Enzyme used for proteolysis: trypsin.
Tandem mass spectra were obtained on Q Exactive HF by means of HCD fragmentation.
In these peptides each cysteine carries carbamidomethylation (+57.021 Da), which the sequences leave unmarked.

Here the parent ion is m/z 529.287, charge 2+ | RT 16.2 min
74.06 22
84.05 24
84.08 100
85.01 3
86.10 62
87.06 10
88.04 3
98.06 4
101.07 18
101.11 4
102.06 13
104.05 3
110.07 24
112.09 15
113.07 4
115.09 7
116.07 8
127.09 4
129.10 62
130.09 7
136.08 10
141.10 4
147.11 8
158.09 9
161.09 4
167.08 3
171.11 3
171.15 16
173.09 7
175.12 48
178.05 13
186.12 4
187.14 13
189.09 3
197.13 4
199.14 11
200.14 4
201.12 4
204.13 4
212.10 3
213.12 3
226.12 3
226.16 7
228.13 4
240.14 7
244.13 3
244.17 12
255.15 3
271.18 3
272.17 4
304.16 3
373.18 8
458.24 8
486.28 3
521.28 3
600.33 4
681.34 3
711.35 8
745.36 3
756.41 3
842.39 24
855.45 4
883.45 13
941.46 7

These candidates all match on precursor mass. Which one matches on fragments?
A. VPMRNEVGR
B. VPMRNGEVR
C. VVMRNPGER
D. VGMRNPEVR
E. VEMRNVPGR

Answer: C
Matched b and y ions stand at 3 for A, 3 for B, 7 for C, 2 for D and 2 for E.

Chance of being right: 90%
Peak assignments: 175.12: y1, 304.16: y2, 458.24: y4, 199.14: b2, 486.28: b4, 600.33: b5, 883.45: b8, 158.09: y1-NH3, 711.35: y6-NH3, 842.39: y7-NH3, 941.46: y8-NH3, 171.15: a2, 855.45: a8, 84.05: imm E-H2O, 87.06: imm N, 102.06: imm E, 104.05: imm M, 112.09: imm R-NH3